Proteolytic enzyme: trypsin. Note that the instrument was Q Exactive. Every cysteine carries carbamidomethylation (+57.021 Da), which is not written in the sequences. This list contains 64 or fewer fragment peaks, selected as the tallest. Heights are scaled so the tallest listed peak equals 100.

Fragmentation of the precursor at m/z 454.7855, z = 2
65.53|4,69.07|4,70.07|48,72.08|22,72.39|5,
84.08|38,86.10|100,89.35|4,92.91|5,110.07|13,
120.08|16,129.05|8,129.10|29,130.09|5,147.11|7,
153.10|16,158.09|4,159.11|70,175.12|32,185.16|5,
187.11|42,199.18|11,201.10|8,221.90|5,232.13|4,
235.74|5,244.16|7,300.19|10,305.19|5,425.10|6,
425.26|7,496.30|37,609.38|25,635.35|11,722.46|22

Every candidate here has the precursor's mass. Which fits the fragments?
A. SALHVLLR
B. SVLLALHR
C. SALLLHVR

B, namely SVLLALHR.

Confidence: confident, 99%
Peaks accounted for:
72.08 immonium V
86.10 immonium L/I
110.07 immonium H
158.09 y1-NH3+
159.11 a2+
175.12 y1+
187.11 b2+
300.19 b3+
305.19 y5++
425.26 y3+
496.30 y4+
609.38 y5+
722.46 y6+